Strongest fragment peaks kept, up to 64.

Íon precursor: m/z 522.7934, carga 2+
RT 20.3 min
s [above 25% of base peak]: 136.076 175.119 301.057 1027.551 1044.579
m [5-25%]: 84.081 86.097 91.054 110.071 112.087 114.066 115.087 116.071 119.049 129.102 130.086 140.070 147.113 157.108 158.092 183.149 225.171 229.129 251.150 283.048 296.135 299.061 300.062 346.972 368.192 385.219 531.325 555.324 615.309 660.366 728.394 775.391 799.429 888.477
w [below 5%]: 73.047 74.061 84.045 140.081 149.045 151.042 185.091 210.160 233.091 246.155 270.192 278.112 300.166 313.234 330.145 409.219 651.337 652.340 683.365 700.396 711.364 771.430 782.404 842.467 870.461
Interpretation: RLDETLAAR
Conf.: 99%
Competing matches: n/a
Elemental formula: C43H77N15O15 | Monoisotopic mass: 1043.5724 Da | Bonds covered: 8 of 8 | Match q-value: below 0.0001 | Species: Priestia megaterium
Assignments:
74.06	T immonium
84.05	E-H2O immonium
86.10	L/I immonium
112.09	R-NH3 immonium
157.11	y(1)-H2O
158.09	y(1)-NH3
175.12	y(1)
229.13	y(2)-NH3
246.16	y(2)
270.19	b(2)
300.17	y(3)-NH3
368.19	b(3)-NH3
385.22	b(3)
531.33	y(5)
615.31	b(5)
660.37	y(6)
700.40	a(6)
711.36	b(6)-NH3
728.39	b(6)
771.43	a(7)
775.39	y(7)
782.40	b(7)-NH3
799.43	b(7)
842.47	a(8)
870.46	b(8)
888.48	y(8)
1044.58	parent

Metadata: This sample is of Priestia megaterium NBRC 15308 = ATCC 14581 origin. Experimental condition: strain: NBRC 15308 (ATCC 14581). Digestion enzyme: trypsin. MS used: Q Exactive.